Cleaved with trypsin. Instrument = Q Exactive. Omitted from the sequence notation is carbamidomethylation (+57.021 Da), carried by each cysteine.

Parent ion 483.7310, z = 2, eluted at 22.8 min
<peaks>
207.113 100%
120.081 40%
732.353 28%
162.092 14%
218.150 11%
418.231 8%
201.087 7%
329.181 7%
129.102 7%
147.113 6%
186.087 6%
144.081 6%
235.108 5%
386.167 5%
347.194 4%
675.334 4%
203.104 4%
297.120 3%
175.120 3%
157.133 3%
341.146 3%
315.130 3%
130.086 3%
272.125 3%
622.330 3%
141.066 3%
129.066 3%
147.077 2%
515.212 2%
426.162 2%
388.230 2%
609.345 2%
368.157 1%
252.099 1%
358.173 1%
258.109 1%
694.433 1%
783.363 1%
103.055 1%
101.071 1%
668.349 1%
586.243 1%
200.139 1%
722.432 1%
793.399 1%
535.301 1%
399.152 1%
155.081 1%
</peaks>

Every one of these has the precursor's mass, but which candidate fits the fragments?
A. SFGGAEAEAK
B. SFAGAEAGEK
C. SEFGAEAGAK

A fits best.

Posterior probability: 0.99
Matched peaks: 101.071: int GA-CO, 120.081: immonium F, 129.066: int GA, 129.102: y1-H2O, 130.086: y1-NH3, 147.113: y1, 186.087: int GGA, 200.139: y2-H2O, 201.087: int AE, 207.113: a2, 218.150: y2, 235.108: b2, 258.109: int GAE, 272.125: int AEA, 315.130: int GGAE, 329.181: y3-H2O, 347.194: y3, 418.231: y4, 675.334: y7, 732.353: y8